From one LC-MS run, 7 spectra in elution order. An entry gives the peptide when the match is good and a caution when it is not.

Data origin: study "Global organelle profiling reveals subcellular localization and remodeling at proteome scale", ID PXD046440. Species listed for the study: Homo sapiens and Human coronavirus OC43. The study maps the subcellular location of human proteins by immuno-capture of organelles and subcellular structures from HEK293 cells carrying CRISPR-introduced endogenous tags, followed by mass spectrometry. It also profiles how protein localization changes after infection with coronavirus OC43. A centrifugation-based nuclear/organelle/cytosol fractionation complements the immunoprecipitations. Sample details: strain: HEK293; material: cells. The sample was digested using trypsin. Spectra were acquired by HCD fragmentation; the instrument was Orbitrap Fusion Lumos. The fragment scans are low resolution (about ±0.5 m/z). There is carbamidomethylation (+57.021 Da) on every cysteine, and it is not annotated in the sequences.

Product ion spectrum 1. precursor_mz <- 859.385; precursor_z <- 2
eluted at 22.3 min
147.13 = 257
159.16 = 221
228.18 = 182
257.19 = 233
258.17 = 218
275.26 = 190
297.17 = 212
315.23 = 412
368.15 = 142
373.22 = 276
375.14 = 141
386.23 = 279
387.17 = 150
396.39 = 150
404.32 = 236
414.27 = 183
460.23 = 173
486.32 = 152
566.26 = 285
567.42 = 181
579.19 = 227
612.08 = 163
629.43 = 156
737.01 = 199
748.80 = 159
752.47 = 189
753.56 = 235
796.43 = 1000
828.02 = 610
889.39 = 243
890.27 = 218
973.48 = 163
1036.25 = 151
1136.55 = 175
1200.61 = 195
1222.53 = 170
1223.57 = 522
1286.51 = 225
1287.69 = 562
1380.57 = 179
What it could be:
1. ASSSVSYM(+15.99)HWYQQK	very strong, 99%
Modified residues: oxidation on M8 | Order taken from the database: A1-S3, S4-V5, S6-Y7, Y11-Q12
Assigned peaks:
147.13  y1
228.18  b3-H2O
257.19  y2-H2O
275.26  y2
315.23  b4-H2O
386.23  y3-NH3
404.32  a5
414.27  b5-H2O
566.26  y4
737.01  y11++
752.47  y5
889.39  y6
1036.25  y7
1286.51  y9

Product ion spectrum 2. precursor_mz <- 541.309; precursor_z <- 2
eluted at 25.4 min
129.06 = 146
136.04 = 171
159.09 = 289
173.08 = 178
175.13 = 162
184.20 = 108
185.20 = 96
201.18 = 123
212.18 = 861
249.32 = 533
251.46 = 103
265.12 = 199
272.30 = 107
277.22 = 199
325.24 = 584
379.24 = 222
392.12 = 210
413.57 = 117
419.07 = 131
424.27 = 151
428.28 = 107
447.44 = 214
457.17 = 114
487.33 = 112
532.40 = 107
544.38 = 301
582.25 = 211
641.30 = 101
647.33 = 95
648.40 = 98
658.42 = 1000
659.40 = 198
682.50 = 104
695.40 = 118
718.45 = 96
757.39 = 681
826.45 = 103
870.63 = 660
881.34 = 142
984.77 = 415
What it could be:
1. PNLVNGLQAR	very strong, 99%
Modified residues: none | Source protein: Ergosterol biosynthetic protein 28 homolog (ERG28, Q9UKR5) | Order taken from the database: L7-A9
Assigned peaks:
175.13  y1
184.20  a2
212.18  b2
325.24  b3
379.24  y7++
424.27  b4
487.33  y4
532.40  prec-H2O++
544.38  y5
658.42  y6
659.40  y6 13C
757.39  y7
870.63  y8
984.77  y9

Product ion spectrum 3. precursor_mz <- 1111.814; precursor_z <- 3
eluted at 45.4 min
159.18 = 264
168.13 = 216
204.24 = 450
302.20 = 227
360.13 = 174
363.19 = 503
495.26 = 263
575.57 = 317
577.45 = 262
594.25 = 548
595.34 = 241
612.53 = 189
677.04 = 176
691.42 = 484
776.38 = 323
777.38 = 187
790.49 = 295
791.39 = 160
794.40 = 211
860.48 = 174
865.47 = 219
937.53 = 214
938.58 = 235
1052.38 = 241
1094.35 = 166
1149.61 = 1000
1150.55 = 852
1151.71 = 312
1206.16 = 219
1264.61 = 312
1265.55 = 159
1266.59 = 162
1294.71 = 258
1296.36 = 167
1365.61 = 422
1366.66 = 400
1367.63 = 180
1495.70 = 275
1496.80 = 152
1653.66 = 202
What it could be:
1. ASAGHAVSIAQDDAGADDWETDPDFVNDVSEK via the M+1 peak	weak, 55%
2. ASAGHAVSIAQ(+0.98)DDAGADDWETDPDFVNDVSEK	very weak, 15%
3. anything else	very weak, 30%
A deamidated peptide is hard to tell from a heavier isotope of the unmodified one.
Assigned peaks, taking the likeliest candidate:
363.19  y3
495.26  b6
575.57  y10++
577.45  y5
594.25  b7
595.34  b7 13C
612.53  b13++
691.42  y6
776.38  b9-H2O
777.38  b9-H2O 13C
790.49  y7
791.39  y7 13C
794.40  b9
865.47  b10
937.53  y8
1052.38  y9
1149.61  y10
1150.55  y10 13C
1264.61  y11
1265.55  y11 13C
1266.59  a14
1294.71  b14
1365.61  y12
1366.66  y12 13C

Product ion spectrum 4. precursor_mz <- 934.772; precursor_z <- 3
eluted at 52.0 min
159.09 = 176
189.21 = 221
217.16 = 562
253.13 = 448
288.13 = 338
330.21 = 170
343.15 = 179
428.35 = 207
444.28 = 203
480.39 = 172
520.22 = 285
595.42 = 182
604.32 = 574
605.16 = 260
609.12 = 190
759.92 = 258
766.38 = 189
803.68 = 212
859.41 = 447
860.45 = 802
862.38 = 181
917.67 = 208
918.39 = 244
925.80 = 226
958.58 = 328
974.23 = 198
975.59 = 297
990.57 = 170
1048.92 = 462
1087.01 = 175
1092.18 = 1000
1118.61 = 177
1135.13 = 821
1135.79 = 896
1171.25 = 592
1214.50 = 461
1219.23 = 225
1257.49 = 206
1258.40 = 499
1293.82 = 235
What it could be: unassigned

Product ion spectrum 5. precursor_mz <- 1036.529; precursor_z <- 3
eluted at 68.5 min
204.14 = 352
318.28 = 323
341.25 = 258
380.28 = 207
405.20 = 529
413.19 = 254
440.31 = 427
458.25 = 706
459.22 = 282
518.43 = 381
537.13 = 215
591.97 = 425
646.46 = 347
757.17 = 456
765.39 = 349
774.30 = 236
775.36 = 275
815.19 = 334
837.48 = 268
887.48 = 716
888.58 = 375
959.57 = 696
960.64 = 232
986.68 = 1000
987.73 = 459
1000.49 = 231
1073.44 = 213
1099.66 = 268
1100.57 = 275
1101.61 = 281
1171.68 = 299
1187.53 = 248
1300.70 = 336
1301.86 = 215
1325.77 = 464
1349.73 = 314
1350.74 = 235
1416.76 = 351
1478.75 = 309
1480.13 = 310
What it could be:
1. VGETAPPNAYTVTDLVEYSIVIQ(+0.98)QLSNGK	weak, 60%
2. VGETAPPNAYTVTDLVEYSIVIQQLSNGK via the M+1 peak	very weak, 15%
3. VGETAPPNAYTVTDLVEYSIVIQQ(+0.98)LSNGK	very weak, 5%
4. anything else	very weak, 20%
Source protein: Dolichyl-diphosphooligosaccharide--protein glycosyltransferase 48 kDa subunit (DDOST, P39656)
Assigned peaks, taking the likeliest candidate:
204.14  y2
318.28  y3
405.20  y4
440.31  b5-H2O
458.25  b5
459.22  b5 13C
518.43  y5
646.46  y6
765.39  b15++
775.36  y7
815.19  b16++
837.48  b9
888.58  y8
1000.49  b10
1100.57  y10
1101.61  b11
1171.68  y21++
1325.77  y24++
1416.76  b14

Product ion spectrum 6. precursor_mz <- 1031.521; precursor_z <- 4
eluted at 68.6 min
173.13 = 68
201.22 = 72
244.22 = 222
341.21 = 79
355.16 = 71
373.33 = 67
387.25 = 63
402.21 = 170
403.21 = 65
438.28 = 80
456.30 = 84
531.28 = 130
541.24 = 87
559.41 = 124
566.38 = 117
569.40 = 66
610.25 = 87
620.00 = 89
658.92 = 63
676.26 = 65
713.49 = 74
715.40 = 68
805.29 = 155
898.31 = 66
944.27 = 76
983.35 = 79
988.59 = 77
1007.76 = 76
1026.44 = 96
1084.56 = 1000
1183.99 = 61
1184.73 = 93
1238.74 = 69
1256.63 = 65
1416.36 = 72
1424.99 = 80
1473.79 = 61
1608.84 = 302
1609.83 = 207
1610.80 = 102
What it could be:
1. TVSSVLQSGFYSLSSLVTVPSSTWPSQ(+0.98)TVICNVAHPASK	weak, 60%
2. TVSSVLQSGFYSLSSLVTVPSSTWPSQTVICN(+0.98)VAHPASK	very weak, 20%
3. anything else	very weak, 20%
These differ only in where the modification sits.
Assigned peaks, taking the likeliest candidate:
173.13  a2
201.22  b2
355.16  y7++
402.21  y4
403.21  y4 13C
456.30  b5-H2O
559.41  a6
569.40  b6-H2O
610.25  y6
713.49  y13++
715.40  b7
805.29  y15++ or y8-H2O
898.31  y16++
983.35  y9
988.59  b10-H2O
1084.56  y20++
1184.73  y22++
1238.74  b12-H2O
1256.63  b12

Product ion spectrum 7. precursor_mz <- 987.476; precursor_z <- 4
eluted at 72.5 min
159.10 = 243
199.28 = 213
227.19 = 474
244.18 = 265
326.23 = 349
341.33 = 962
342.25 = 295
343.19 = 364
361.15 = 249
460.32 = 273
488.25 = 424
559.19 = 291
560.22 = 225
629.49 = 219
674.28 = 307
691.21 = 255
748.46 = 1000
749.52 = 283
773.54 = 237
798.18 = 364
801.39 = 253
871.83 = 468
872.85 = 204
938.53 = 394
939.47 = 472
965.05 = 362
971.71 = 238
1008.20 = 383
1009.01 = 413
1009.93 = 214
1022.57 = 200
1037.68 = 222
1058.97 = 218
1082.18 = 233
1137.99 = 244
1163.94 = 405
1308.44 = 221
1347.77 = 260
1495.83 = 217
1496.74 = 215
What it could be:
1. VTCVVVDISKDDPEVQFSWFVDDVEVHTAQTQPR via the M+1 peak	very weak, 30%
2. anything else	moderate, 70%
Assigned peaks:
159.10  Imm-W
343.19  b3-H2O
361.15  b3
460.32  b4
559.19  b5
629.49  y5
691.21  y12++
748.46  y13++
773.54  b7
798.18  y14++
801.39  y7
938.53  y8
1008.20  y17++
1037.68  y9
1308.44  y22++
1495.83  y13 or b26-H2O++